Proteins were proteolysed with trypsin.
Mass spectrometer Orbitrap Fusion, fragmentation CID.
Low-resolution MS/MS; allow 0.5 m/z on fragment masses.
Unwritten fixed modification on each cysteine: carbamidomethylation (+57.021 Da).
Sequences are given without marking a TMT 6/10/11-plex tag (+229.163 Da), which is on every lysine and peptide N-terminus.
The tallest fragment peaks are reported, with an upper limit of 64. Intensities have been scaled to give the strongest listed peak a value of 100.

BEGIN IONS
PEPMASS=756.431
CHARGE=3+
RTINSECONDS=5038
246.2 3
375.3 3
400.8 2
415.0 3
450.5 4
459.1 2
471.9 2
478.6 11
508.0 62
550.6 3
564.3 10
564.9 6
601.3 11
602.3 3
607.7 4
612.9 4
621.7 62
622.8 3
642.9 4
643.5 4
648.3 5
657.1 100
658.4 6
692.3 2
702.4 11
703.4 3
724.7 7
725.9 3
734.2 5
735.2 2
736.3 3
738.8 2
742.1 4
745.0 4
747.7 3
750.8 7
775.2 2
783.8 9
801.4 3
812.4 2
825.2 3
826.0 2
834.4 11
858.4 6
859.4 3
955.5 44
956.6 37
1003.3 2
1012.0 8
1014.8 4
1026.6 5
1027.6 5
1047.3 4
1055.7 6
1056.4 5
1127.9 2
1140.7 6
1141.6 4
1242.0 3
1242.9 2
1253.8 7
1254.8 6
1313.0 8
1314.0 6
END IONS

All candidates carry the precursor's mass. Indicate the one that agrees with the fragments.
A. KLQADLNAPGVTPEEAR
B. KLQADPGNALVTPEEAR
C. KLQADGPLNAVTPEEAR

A, sequence KLQADLNAPGVTPEEAR.

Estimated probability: 0.99
Interpreted peaks: 246.2 is y2, 375.3 is y3, 415.0 is b3^2, 478.6 is y9^2, 508.0 is b5^2, 564.3 is b6^2, 601.3 is y5, 602.3 is y5 13C, 621.7 is b7^2, 657.1 is b8^2, 702.4 is y6, 703.4 is y6 13C, 734.2 is b10^2, 783.8 is b11^2, 801.4 is y7, 834.4 is b12^2, 858.4 is y8, 859.4 is y8 13C, 955.5 is y9, 1014.8 is b5, 1026.6 is y10, 1047.3 is b16^2, 1127.9 is b6, 1140.7 is y11, 1141.6 is y11 13C, 1253.8 is y12, 1254.8 is y12 13C, 1313.0 is b8, 1314.0 is b8 13C